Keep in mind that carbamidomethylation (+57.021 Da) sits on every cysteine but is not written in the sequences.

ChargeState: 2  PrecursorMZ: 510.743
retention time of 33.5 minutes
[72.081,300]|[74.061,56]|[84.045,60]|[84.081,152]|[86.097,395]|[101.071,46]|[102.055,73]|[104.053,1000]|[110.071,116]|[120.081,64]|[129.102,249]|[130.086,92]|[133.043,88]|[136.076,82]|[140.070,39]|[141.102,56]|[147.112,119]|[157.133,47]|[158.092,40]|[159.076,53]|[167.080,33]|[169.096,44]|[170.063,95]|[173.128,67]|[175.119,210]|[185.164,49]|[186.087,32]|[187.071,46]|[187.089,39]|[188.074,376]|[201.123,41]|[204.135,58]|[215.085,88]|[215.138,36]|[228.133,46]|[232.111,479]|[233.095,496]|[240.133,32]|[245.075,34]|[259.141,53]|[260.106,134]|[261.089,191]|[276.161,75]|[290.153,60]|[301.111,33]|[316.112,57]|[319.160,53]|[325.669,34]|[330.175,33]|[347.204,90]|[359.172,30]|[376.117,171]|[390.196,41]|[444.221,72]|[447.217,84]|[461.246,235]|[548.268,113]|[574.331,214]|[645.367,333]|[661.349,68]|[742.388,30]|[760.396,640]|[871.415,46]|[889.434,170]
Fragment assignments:
175.119 y1 +R
347.204 y3 +AT
461.246 y4 +N
574.331 y5 +L
645.367 y6 +A
760.396 y7 +D
889.434 y8 +E
261.089 b2 +ME
376.117 b3 +D
158.092 y1-NH3
259.141 y2-NH3
330.175 y3-NH3
444.221 y4-NH3
742.388 y7-H2O
233.095 a2
159.076 internal DA-CO
186.087 internal NA
187.071 internal DA
228.133 internal LN
245.075 internal ED
316.112 internal EDA
74.061 immonium T
84.045 immonium E-H2O
86.097 immonium L/I
102.055 immonium E
104.053 immonium M
Putative peptide: MEDALNATR
Confidence: firm, 99%
Molecular formula: C40H69N13O16S | Cleavages seen: 7 of 8 | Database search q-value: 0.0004 | Precursor neutral mass: 1019.471 Da | Order not fixed by the main ion series: A7-T8

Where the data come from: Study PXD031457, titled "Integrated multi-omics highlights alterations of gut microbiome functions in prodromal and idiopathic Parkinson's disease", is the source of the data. The sample: organism: human gut metagenome; material: feces. Protein digestion was performed with trypsin. Mass spectrometer used: Q Exactive HF.